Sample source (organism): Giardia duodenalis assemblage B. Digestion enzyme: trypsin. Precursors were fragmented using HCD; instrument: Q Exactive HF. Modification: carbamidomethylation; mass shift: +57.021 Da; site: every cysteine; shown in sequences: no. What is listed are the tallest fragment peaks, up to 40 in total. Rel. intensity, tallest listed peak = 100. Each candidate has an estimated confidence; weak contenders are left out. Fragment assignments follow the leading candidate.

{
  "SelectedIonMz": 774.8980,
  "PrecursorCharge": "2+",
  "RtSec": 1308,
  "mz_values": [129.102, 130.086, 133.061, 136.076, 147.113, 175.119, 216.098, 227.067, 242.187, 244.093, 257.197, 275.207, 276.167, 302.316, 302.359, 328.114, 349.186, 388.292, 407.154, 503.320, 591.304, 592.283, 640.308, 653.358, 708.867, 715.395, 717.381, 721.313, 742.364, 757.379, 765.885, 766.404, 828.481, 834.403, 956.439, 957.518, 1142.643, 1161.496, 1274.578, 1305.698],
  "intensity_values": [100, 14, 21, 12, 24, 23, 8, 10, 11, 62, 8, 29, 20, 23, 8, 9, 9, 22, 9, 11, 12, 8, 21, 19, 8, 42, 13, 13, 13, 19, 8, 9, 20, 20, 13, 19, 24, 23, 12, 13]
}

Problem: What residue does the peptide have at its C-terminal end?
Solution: Lysine [K].

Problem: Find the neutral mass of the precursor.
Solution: 1547.781 Da, found by subtracting 1.00728 from the m/z and multiplying the difference by 2.

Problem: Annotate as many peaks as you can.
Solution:
y1 147.113
y2 275.207
y3 388.292
y4 503.320
y6 715.395
y7 828.481
y8 957.518
y10 1142.643
y11 1305.698
y11^2 653.358
y12^2 717.381
b2 244.093
b3 407.154
b5 592.283
b6 721.313
b7 834.403
b10 1161.496
b11 1274.578
y1-H2O 129.102
y1-NH3 130.086
y2-H2O 257.197
y12-NH3^2 708.867
b2-NH3 227.067
a2 216.098
p-H2O^2 765.885
internal-IK 242.187
internal-PDD 328.114
internal-YGK 349.186
Imm-Y 136.076

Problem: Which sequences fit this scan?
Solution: DQYGKELPDDIKK
ID confidence: confident